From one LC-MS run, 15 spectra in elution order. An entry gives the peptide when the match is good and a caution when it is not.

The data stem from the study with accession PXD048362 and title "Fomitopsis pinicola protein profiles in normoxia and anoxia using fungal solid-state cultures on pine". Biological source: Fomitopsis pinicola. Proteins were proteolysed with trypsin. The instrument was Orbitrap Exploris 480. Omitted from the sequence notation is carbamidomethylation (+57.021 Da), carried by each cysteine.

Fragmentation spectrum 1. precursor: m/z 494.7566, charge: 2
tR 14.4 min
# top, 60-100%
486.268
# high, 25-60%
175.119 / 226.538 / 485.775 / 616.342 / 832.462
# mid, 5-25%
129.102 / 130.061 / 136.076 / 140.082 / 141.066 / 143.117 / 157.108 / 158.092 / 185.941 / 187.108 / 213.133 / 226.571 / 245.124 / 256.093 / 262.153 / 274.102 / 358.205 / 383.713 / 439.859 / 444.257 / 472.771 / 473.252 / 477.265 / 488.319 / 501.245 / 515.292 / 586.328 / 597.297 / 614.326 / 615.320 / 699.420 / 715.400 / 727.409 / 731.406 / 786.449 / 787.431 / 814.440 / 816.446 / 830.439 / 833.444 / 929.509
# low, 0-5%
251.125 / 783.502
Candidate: ASDVTAPTAR
Est. probability: 0.99
Close rivals: -
Mods: none
Formula: C40H69N13O16
Precursor error: +0.1 ppm
Precursor neutral mass: 987.499 Da
Assignments:
mz,ion
141.066,b2-H2O
157.108,y1-H2O
158.092,y1-NH3
175.119,y1
256.093,b3-H2O
274.102,b3
358.205,y7 2+
444.257,y4
515.292,y5
616.342,y6
715.400,y7
830.439,y8

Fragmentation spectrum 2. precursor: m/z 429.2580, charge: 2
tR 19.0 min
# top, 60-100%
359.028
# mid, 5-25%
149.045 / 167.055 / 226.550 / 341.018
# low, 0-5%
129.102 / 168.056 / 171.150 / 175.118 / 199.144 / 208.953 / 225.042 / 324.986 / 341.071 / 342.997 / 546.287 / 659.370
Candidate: VVIPSSQK
Est. probability: 0.90
Close rivals: -
Mods: none
Formula: C38H68N10O12
Precursor error: -0.4 ppm
Precursor neutral mass: 856.501 Da
Assignments:
mz,ion
129.102,y1-H2O
171.150,a2
199.144,b2
546.287,y5
659.370,y6

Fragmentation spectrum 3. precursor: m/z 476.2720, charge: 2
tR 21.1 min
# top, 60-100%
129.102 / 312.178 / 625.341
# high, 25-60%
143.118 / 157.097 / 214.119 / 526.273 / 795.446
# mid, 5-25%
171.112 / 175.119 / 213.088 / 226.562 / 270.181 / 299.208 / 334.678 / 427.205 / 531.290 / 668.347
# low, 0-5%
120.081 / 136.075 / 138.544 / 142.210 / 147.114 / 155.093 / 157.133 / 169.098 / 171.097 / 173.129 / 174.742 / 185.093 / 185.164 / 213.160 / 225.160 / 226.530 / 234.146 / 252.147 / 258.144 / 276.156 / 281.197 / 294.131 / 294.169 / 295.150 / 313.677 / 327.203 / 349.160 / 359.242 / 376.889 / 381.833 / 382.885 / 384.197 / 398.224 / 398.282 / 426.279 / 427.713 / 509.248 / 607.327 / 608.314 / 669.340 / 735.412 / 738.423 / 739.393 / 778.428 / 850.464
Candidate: GVGIVVDHR
Est. probability: 0.99
Close rivals: -
Mods: none
Formula: C41H70N14O12
Precursor error: -0.3 ppm
Precursor neutral mass: 950.529 Da
Assignments:
mz,ion
129.102,a2
143.118,internal-GI-CO
157.097,b2
171.112,internal-GI
175.119,y1
185.164,internal-IV-CO
213.160,internal-IV
214.119,b3
270.181,internal-VGI
294.169,y2-H2O
295.150,y2-NH3
299.208,a4
312.178,y2
327.203,b4
398.224,y7 2+
427.205,y3
509.248,y4-NH3
526.273,y4
607.327,y5-H2O
608.314,y5-NH3
625.341,y5
738.423,y6
795.446,y7

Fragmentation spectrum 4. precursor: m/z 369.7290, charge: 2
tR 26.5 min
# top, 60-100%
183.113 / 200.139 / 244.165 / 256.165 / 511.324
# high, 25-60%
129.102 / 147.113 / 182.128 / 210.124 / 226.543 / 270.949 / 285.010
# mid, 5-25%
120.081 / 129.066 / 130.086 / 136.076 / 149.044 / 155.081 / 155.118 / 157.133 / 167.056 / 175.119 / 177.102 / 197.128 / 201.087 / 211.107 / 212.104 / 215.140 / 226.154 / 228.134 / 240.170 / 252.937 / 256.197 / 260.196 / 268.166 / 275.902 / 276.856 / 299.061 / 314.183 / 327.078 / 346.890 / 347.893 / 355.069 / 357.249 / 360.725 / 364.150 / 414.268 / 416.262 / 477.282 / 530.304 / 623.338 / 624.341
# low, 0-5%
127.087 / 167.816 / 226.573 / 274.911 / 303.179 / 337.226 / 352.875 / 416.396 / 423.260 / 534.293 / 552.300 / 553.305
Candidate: QVPGLPK
Est. probability: 0.95
Close rivals: -
Mods: none
Formula: C34H59N9O9
Precursor error: -0.2 ppm
Precursor neutral mass: 737.443 Da
Assignments:
mz,ion
127.087,internal-PG-CO
129.102,y1-H2O
130.086,y1-NH3
147.113,y1
155.081,internal-PG
197.128,internal-VP
200.139,a2
210.124,b2-H2O
211.107,b2-NH3
226.154,y2-H2O
228.134,b2
244.165,y2
256.165,y5 2+
268.166,internal-PGL
357.249,y3
360.725,precursor-H2O 2+
414.268,y4
477.282,b5-H2O
511.324,y5

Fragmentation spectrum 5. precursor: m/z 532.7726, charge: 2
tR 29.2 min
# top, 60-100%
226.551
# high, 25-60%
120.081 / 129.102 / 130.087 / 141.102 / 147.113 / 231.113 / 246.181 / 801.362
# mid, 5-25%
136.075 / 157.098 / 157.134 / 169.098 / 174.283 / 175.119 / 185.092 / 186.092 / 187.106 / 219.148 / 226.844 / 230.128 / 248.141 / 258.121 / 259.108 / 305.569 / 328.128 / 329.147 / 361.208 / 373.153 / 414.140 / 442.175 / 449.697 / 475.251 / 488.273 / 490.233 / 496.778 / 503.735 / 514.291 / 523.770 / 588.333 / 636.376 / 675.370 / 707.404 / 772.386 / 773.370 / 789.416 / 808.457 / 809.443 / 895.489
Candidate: QFNSLNDVK
Est. probability: 0.99
Close rivals: -
Mods: none
Formula: C46H73N13O16
Precursor error: +0.8 ppm
Precursor neutral mass: 1063.531 Da
Assignments:
mz,ion
120.081,imm(F)
129.102,y1-H2O
130.087,y1-NH3
147.113,y1
246.181,y2
248.141,a2
258.121,b2-H2O
259.108,b2-NH3
329.147,internal-NDV
361.208,y3
373.153,b3-NH3
475.251,y4
523.770,precursor-H2O 2+
588.333,y5
675.370,y6
772.386,y7-NH3
789.416,y7

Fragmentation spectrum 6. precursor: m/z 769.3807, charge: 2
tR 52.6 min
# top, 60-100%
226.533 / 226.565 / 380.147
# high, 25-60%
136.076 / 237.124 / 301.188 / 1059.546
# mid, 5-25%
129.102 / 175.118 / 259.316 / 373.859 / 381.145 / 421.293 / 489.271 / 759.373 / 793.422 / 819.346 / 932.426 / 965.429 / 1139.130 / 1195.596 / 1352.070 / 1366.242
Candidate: TYDVPEQYGLAPGK
Est. probability: 0.60
Close rivals: -
Precursor neutral mass: 1536.747 Da
Assignments:
mz,ion
129.102,y1-H2O
136.076,imm(Y)
237.124,a2
301.188,y3
380.147,b3
1059.546,y10

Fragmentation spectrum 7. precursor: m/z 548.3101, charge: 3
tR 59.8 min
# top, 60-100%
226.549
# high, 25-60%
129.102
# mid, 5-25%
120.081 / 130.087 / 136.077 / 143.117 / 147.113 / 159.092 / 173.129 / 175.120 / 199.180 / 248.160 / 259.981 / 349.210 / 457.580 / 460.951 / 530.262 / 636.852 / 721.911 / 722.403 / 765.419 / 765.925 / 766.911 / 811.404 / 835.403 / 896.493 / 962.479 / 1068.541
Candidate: LSGIPREEIWITTK
Est. probability: 0.90
Close rivals: -
Mods: none
Formula: C75H123N19O22
Precursor error: -0.3 ppm
Precursor neutral mass: 1641.908 Da
Assignments:
mz,ion
129.102,y1-H2O
130.087,y1-NH3
147.113,y1
159.092,imm(W)
173.129,a2
248.160,y2
349.210,y3
636.852,y10 2+
721.911,y12 2+
765.419,y13 2+
765.925,y13 2+ M+1

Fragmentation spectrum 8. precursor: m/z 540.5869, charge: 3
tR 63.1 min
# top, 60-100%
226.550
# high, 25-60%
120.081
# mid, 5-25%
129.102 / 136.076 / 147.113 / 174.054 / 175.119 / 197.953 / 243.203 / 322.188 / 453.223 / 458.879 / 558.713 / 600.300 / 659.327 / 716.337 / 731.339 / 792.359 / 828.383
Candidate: TSFRNEGPMFMFR
Est. probability: 0.99
Close rivals: -
Mods: none
Formula: C72H106N20O19S2
Precursor error: +0.3 ppm
Precursor neutral mass: 1618.739 Da
Assignments:
mz,ion
120.081,imm(F)
175.119,y1
322.188,y2
453.223,y3
600.300,y4
716.337,y11 2+
731.339,y5
792.359,b7
828.383,y6

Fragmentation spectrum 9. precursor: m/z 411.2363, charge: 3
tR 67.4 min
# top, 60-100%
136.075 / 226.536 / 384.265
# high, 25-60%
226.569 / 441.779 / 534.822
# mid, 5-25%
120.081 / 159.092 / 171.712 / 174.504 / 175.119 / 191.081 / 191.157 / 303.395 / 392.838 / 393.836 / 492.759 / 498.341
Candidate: YWDLRPILR
Est. probability: 0.99
Close rivals: -
Mods: none
Formula: C59H90N16O13
Precursor error: -0.2 ppm
Precursor neutral mass: 1230.687 Da
Assignments:
mz,ion
136.075,imm(Y)
159.092,imm(W)
175.119,y1
384.265,y6 2+
441.779,y7 2+
498.341,y4
534.822,y8 2+

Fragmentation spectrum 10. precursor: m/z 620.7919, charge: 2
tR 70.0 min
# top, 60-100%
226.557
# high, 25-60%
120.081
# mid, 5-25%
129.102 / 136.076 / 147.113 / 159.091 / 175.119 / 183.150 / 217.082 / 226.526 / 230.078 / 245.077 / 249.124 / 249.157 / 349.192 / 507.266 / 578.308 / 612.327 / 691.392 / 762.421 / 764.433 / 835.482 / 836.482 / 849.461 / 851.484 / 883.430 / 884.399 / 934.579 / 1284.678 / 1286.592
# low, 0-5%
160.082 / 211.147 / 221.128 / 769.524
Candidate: DELYEEIMAK
Est. probability: 0.90
Close rivals: -
Mods: none
Formula: C54H85N11O20S
Precursor error: -0.0 ppm
Precursor neutral mass: 1239.569 Da
Assignments:
mz,ion
129.102,y1-H2O
136.076,imm(Y)
147.113,y1
217.082,a2
245.077,b2
349.192,y3
883.430,y7

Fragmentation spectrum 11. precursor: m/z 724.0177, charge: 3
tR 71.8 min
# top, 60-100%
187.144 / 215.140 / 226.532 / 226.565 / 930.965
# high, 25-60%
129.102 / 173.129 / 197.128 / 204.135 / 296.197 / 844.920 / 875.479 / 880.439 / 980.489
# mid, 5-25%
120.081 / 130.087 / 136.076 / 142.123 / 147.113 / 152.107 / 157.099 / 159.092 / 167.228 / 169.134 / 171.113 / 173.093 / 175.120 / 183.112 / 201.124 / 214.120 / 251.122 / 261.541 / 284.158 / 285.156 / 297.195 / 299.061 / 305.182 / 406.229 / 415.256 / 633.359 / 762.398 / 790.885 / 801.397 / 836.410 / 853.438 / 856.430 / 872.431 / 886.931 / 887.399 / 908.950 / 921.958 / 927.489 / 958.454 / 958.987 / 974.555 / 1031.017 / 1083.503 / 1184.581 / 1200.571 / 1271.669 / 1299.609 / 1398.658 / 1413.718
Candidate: VNAYGPGIVDTPMWEHIDR
Est. probability: 0.90
Close rivals: -
Mods: none
Formula: C97H144N26O29S
Precursor error: -0.0 ppm
Precursor neutral mass: 2169.031 Da
Assignments:
mz,ion
136.076,imm(Y)
159.092,imm(W)
175.120,y1
214.120,b2
285.156,b3
1083.503,y8
1184.581,b12
1398.658,y11

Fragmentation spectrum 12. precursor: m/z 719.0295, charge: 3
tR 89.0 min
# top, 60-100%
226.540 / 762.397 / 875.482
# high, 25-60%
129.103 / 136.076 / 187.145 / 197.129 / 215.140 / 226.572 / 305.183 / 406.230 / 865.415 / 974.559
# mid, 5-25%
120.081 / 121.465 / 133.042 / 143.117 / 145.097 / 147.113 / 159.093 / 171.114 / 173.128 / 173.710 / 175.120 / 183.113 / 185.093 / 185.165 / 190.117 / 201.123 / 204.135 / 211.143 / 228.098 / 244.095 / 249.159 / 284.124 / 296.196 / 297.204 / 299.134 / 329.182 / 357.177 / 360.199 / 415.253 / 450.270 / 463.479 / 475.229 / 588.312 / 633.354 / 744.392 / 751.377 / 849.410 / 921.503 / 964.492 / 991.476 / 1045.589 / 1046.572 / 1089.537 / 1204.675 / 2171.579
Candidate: YIQDIETQSLVNYLDGQR
Est. probability: 0.90
Close rivals: -
Mods: none
Formula: C94H147N25O33
Precursor error: +3.4 ppm
Precursor neutral mass: 2154.067 Da
Assignments:
mz,ion
136.076,imm(Y)
175.120,y1
249.159,a2
360.199,y3
475.229,y4
588.312,y5
751.377,y6
865.415,y7
964.492,y8
991.476,b8

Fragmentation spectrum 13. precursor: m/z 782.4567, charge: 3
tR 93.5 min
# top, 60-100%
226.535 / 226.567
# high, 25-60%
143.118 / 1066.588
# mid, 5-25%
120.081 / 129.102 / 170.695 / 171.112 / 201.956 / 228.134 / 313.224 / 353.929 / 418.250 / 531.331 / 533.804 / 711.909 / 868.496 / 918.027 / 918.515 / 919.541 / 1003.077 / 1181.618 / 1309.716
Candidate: GIGLGLVAELLKDPTTHVLATAR
Est. probability: 0.90
Close rivals: -
Mods: none
Formula: C105H181N29O31
Precursor error: +0.2 ppm
Precursor neutral mass: 2344.348 Da
Assignments:
mz,ion
143.118,a2
171.112,b2
228.134,b3
531.331,y5
533.804,y10 2+
711.909,y13 2+
868.496,y8
918.027,y17 2+
1003.077,y19 2+
1066.588,y10
1181.618,y11
1309.716,y12

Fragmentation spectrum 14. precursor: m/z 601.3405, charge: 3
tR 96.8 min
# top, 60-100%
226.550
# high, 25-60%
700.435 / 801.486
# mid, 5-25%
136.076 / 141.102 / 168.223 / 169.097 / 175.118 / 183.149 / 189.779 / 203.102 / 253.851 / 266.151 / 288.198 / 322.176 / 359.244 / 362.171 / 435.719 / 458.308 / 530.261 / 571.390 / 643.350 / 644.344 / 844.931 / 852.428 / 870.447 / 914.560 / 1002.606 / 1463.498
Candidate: PAPTYIASSLTELVAIR
Est. probability: 0.99
Close rivals: -
Mods: none
Formula: C82H136N20O25
Precursor error: +0.6 ppm
Precursor neutral mass: 1801.000 Da
Assignments:
mz,ion
136.076,imm(Y)
141.102,a2
169.097,b2
175.118,y1
266.151,b3
288.198,y2
359.244,y3
362.171,internal-PTY
458.308,y4
530.261,b5
571.390,y5
643.350,b6
700.435,y6
801.486,y7
870.447,b9-H2O
914.560,y8

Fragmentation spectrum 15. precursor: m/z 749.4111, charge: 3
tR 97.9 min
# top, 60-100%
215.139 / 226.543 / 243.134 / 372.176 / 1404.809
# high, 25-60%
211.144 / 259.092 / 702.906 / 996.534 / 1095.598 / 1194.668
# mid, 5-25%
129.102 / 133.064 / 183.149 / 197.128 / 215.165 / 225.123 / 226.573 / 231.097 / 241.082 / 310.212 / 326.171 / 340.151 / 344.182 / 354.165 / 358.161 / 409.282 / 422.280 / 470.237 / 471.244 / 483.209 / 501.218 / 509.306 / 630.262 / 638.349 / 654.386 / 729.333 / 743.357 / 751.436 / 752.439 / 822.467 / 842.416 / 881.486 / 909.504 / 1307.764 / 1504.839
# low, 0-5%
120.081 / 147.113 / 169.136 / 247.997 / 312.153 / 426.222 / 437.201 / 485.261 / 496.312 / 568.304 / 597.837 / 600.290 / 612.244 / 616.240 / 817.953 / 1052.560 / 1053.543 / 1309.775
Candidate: IEEIEEVPLVVSSAIESFKK
Est. probability: 0.99
Close rivals: -
Mods: none
Formula: C102H168N22O34
Precursor error: +1.0 ppm
Precursor neutral mass: 2245.211 Da
Assignments:
mz,ion
120.081,imm(F)
129.102,y1-H2O
147.113,y1
183.149,internal-PL-CO
197.128,internal-VP
211.144,internal-PL
215.139,a2
225.123,b2-H2O
231.097,internal-EE-CO
241.082,internal-EE-H2O
243.134,b2
259.092,internal-EE
310.212,internal-VPL
326.171,internal-EVP
340.151,internal-EEV-H2O
344.182,a3
354.165,b3-H2O
358.161,internal-EEV
372.176,b3
409.282,internal-VPLV
422.280,y3
471.244,internal-IEEV
485.261,b4
496.312,internal-PLVVS
501.218,internal-EEIE
509.306,y4
597.837,y11 2+
638.349,y5
654.386,y12 2+
702.906,y13 2+
743.357,b6
751.436,y6
752.439,y14 2+
822.467,y7
842.416,b7
881.486,y16 2+
909.504,y8
996.534,y9
1052.560,b9
1095.598,y10
1194.668,y11
1307.764,y12
1404.809,y13